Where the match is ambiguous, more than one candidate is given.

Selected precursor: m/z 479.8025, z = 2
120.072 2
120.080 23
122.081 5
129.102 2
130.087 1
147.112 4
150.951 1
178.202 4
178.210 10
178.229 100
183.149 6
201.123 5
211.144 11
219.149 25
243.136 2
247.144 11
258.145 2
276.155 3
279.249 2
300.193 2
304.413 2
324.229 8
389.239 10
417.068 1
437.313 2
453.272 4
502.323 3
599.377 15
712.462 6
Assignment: FVIPILEK (almost certain, 99%)
Mods: none
Molecular formula: C48H79N9O11
Calculated mass: 957.5899 Da
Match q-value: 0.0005
Stretches of unproven order: F1-V2
Fragment ions: Imm-F at 120.080, y1-18 at 129.102, y1-17 at 130.087, y1 at 147.112, a2 at 219.149, b2 at 247.144, y2-18 at 258.145, y2 at 276.155, y5^2+ at 300.193, int. IPI at 324.229, y3 at 389.239, int. IPIL at 437.313, int. PILE at 453.272, y4 at 502.323, y5 at 599.377, y6 at 712.462

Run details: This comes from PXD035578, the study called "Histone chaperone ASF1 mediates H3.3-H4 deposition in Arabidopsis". Biological source: Arabidopsis thaliana. Peptides were generated by digestion with trypsin. Peptides were fragmented with HCD.